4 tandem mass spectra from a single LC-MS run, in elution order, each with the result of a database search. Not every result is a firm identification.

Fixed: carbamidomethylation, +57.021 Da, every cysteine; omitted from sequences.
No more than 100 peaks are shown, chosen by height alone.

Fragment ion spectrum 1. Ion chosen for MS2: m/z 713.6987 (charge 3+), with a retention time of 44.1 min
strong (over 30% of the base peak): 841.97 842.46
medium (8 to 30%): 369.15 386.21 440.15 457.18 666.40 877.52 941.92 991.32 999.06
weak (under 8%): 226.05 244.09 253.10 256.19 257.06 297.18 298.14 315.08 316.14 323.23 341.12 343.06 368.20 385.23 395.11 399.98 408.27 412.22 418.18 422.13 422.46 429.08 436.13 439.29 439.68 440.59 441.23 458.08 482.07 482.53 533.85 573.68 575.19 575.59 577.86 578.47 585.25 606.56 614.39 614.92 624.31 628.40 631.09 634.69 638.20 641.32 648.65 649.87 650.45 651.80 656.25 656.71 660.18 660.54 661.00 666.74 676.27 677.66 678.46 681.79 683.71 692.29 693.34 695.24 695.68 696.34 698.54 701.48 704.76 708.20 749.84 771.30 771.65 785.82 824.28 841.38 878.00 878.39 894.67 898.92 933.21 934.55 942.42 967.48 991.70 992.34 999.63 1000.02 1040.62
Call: AANEAP[Oxidation]AAEAPSQSKPLLTEK (prob. 40%); alternatively something else (prob. 60%)
Peak annotations: 614.39 -> y11^2+, 649.87 -> y12^2+, 749.84 -> y14^2+, 841.97 -> y16^2+, 877.52 -> y17^2+, 941.92 -> y18^2+, 999.06 -> y19^2+, 666.40 -> y19^3+, 257.06 -> b3, 386.21 -> b4, 457.18 -> b5, 656.25 -> b14^2+, 369.15 -> b4-NH3, 440.15 -> b5-NH3, 991.32 -> b11-H2O, 458.08 -> b5 isotope

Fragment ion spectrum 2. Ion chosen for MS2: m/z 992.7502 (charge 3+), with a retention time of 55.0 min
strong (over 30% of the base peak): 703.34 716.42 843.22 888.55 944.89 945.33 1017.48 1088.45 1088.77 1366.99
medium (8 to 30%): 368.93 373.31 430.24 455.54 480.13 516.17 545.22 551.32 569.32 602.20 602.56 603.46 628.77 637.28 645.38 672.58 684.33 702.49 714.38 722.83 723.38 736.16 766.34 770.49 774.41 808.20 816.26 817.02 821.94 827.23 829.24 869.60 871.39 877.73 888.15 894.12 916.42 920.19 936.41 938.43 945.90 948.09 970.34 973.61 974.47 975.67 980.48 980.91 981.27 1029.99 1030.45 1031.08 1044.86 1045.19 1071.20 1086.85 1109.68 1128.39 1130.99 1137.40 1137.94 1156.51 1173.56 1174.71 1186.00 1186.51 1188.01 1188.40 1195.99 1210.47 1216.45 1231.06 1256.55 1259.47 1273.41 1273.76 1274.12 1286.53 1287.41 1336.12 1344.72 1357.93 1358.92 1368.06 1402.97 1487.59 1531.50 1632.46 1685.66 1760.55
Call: EADAEAEAEGKADDETAGQAENATGN[Deamidated]GEPK (prob. 95%)
Formula: C117H182N34O57 | Error: -3.4 ppm | Cleavages seen: 17 of 29 | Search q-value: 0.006
Peak annotations: 373.31 -> y3, 430.24 -> y4, 545.22 -> y5, 602.20 -> y6, 703.34 -> y7, 774.41 -> y8, 888.55 -> y9, 1017.48 -> y10, 1088.45 -> y11, 1273.41 -> y13, 1344.72 -> y14, 723.38 -> y15^2+, 938.43 -> y19^2+, 1031.08 -> y21^2+, 1130.99 -> y23^2+, 1231.06 -> y25^2+, 516.17 -> b5, 716.42 -> b7, 916.42 -> b9, 551.32 -> b11^2+, 1531.50 -> b15, 766.34 -> b15^2+, 817.02 -> b16^2+, 944.89 -> b19^2+, 980.48 -> b20^2+, 1044.86 -> b21^2+, 1137.40 -> b23^2+, 1188.40 -> b24^2+, 1274.12 -> b26^2+, 1366.99 -> b28^2+, 871.39 -> y9-NH3, 1256.55 -> y13-NH3, 569.32 -> b6-H2O, 1216.45 -> y12 or b25^2+

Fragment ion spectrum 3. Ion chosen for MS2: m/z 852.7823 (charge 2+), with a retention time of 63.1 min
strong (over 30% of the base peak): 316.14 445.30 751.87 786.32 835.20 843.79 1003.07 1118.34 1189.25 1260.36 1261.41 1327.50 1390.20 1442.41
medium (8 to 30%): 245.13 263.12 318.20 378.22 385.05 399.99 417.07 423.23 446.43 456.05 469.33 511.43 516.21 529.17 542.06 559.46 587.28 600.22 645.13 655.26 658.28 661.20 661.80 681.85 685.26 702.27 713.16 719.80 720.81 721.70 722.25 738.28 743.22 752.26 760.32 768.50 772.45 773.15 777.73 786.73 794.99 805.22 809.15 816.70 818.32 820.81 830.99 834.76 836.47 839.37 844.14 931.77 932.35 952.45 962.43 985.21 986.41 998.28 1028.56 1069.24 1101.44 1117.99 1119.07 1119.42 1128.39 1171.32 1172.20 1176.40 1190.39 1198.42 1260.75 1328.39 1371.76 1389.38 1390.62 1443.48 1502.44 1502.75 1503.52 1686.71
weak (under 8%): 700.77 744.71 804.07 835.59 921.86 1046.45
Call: MALEAADDDDEEDED with a sodium ion in place of a proton (+21.982 Da); the site is not settled (prob. 90%)
Peak annotations: 263.12 -> y2, 378.22 -> y3, 529.17 -> y4, 658.28 -> y5, 773.15 -> y6, 1003.07 -> y8, 1118.34 -> y9, 1189.25 -> y10, 1260.36 -> y11, 1389.38 -> y12, 1502.44 -> y13, 316.14 -> b3, 445.30 -> b4, 516.21 -> b5, 587.28 -> b6, 702.27 -> b7, 932.35 -> b9, 1176.40 -> b11, 1327.50 -> b12, 1442.41 -> b13, 245.13 -> y2-H2O, 985.21 -> y8-H2O, 1171.32 -> y10-H2O, 843.79 -> parent-H2O^2+, 446.43 -> b4 isotope, 1190.39 -> y10 isotope, 1328.39 -> b12 isotope, 1443.48 -> b13 isotope

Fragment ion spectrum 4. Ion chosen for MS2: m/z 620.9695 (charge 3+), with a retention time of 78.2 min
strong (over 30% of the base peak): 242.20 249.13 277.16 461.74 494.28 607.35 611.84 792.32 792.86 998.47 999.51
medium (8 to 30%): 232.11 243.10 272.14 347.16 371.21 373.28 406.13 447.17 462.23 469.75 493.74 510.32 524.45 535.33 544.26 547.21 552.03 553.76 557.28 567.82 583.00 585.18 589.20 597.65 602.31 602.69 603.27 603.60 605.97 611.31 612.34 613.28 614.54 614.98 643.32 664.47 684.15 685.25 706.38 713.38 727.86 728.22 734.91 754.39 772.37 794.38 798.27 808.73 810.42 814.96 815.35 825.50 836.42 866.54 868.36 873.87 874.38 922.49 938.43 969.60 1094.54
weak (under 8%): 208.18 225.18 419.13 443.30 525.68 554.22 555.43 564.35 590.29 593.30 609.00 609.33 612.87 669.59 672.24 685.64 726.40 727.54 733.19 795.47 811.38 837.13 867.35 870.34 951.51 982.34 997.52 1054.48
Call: IYEEM[Oxidation]QKPAFIFDGR at M+1 (prob. 90%); alternatively IYEEMQKP[Oxidation]AFIFDGR at M+1 (prob. 10%)
Too few site-determining ions to place the modification firmly.
Formula: C85H126N20O25S | Cleavages seen: 12 of 14 | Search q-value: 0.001
Peak annotations (top candidate): 232.11 -> y2, 347.16 -> y3, 494.28 -> y4, 607.35 -> y5, 754.39 -> y6, 825.50 -> y7, 922.49 -> y8, 461.74 -> y8^2+, 727.86 -> y12^2+, 792.86 -> y13^2+, 873.87 -> y14^2+, 277.16 -> b2, 406.13 -> b3, 535.33 -> b4, 810.42 -> b6, 938.43 -> b7, 469.75 -> b7^2+, 553.76 -> b9^2+, 684.15 -> b11^2+, 814.96 -> b13^2+, 249.13 -> a2, 614.98 -> parent-H2O^3+, 811.38 -> b6 isotope

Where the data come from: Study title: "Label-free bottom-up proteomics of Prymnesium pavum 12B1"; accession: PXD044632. The sample derives from Prymnesium parvum. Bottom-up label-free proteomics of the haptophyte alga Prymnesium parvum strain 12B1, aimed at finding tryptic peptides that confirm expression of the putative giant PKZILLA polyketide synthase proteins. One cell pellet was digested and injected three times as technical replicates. Conditions of this sample: strain: 12B1; material: lyophilized cell pellet; extract: tryptic peptides (urea/SDS lysate). The proteins underwent trypsin digestion. Measured on Orbitrap Fusion (CID). Fragments were measured at unit resolution, so match them within 0.5 m/z.